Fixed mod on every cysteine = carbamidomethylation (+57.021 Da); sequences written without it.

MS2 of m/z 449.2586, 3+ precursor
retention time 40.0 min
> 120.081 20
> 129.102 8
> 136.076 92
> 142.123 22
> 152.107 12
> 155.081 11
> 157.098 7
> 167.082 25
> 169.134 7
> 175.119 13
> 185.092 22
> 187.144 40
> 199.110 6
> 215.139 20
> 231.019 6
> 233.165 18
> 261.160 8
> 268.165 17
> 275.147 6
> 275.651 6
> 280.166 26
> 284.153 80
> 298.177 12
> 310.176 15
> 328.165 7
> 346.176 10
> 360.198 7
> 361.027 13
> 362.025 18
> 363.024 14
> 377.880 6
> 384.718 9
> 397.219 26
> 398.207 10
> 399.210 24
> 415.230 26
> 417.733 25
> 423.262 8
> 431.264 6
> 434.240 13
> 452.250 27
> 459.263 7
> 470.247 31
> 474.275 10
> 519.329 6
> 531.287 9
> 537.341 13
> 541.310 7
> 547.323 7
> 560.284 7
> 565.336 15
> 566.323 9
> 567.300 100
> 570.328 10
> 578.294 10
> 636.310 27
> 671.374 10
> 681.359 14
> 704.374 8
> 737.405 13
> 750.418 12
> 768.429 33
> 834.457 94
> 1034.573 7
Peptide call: LTPSLPGLPASHR
Assignment confidence: 99%
Formula: C60H100N18O17; Calculated mass: 1344.7514 Da; Mass error: +1.9 ppm; Intensity explained: 48%; Bond coverage: 8 of 12; From protein: Ventral anterior homeobox 2 (VAX2, Q9UIW0); Protein positions: 203-215; Taxon: Homo sapiens; Measured neutral mass: 1344.754 Da
Annotated peaks: 567.300 y5, 834.457 y8, 284.153 y5++, 187.144 a2, 470.247 y4, 452.250 internal PSLPG, 280.166 internal PSL-H2O, 417.733 y8++, 399.210 y3, 215.139 b2, 268.165 internal LPG, 565.336 internal PSLPGL, 175.119 y1, 737.405 y7, 298.177 internal PSL, 474.275 y9++, 566.323 y11++, 360.198 y7-H2O++, 377.880 y11+++, 275.147 y5-H2O++

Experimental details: The sample material stems from Homo sapiens. Fragmentation was carried out by HCD.